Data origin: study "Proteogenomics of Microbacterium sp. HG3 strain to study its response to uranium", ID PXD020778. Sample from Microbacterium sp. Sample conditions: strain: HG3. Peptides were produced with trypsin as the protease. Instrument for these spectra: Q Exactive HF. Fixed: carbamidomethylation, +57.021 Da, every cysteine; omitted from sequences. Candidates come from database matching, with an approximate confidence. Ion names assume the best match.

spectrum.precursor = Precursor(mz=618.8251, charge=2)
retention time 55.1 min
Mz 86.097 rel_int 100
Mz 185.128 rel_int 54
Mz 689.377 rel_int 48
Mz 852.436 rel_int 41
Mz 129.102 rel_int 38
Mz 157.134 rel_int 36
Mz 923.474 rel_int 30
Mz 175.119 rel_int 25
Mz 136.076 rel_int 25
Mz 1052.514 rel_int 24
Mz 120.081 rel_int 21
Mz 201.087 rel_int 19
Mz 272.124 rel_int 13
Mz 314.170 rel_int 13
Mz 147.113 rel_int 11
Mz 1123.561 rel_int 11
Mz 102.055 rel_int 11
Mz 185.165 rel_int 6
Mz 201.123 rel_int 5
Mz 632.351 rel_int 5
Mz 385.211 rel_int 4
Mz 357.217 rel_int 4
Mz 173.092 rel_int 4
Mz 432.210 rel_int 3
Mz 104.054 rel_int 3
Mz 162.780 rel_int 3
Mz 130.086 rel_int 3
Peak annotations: 175.119 is y1 +R | 632.351 is y5 | 689.377 is y6 +G | 852.436 is y7 +Y | 923.474 is y8 +A | 1052.514 is y9 +E | 1123.561 is y10 +A | 185.128 is b2 +LA | 314.170 is b3 +E | 385.211 is b4 +A | 157.134 is a2 | 173.092 is int AE-CO | 201.087 is int AE | 272.124 is int AEA | 86.097 is immonium L/I | 102.055 is immonium E | 136.076 is immonium Y
Top hit: LAEAYGCLAIR
How sure: confident
Monoisotopic mass: 1235.6332 Da; Share of listed intensity explained: 82%; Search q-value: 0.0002